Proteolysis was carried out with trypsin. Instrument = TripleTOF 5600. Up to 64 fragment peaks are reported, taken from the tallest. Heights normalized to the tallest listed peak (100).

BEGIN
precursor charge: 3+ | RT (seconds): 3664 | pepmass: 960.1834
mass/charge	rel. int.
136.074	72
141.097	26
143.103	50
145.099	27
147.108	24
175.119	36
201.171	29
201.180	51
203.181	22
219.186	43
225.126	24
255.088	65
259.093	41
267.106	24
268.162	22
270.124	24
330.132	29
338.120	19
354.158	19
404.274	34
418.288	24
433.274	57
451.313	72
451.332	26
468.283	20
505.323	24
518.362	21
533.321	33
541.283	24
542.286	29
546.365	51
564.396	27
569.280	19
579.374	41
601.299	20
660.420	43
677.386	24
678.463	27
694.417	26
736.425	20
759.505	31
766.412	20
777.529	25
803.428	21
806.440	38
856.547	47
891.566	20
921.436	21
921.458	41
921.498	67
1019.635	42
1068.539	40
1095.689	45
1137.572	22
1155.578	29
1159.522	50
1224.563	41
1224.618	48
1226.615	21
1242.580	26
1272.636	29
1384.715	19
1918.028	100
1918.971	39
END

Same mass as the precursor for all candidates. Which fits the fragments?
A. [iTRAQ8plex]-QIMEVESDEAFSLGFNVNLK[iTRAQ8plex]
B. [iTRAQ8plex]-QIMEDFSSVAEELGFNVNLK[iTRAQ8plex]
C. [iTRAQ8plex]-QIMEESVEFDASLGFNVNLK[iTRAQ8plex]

Candidate B. b and y ions that find a matching peak: 8 for A, 12 for B and 8 for C.

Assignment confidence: 99%
Ions assigned: 330.132 (int. AEE); 433.274 (b1); 451.313 (y1); 518.362 (a2); 546.365 (b2); 564.396 (y2); 677.386 (b3); 759.505 (y4-H2O); 777.529 (y4); 806.440 (b4); 891.566 (y5); 921.458 (b5); 1068.539 (b6); 1137.572 (b7-H2O); 1155.578 (b7); 1224.563 (b8-H2O); 1242.580 (b8)